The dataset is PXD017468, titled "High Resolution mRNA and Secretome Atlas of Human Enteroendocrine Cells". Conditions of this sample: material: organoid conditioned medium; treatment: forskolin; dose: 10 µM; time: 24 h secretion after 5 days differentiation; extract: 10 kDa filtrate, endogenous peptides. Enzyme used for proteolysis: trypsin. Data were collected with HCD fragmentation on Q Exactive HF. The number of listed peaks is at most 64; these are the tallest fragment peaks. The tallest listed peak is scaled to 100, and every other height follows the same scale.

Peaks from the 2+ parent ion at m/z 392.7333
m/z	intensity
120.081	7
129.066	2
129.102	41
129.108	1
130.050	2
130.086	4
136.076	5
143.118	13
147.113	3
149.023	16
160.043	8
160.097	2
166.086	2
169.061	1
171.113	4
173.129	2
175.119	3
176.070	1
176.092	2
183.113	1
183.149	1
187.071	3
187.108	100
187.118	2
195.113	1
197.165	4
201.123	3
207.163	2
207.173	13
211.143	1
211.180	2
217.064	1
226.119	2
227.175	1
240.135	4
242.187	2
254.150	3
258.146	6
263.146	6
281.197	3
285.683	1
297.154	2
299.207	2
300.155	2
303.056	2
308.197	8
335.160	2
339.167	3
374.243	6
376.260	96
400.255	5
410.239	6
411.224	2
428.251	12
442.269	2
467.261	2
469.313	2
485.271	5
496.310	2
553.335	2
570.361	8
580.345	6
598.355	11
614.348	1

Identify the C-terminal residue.
A, alanine.

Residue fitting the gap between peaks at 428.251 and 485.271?
Observed 57.020, residue mass 57.021, matched to glycine (G).

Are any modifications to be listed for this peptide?
No reportable modification.

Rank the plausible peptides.
GLKEGIPA [strong]

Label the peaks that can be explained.
143.12 = a2 | 171.11 = b2 | 187.11 = y2 | 281.20 = b3-H2O | 299.21 = b3 | 300.16 = int. EGI | 400.26 = a4 | 410.24 = b4-H2O | 411.22 = b4-NH3 | 428.25 = b4 | 467.26 = b5-H2O | 485.27 = b5 | 570.36 = a6 | 580.35 = b6-H2O | 598.36 = b6 | 614.35 = y6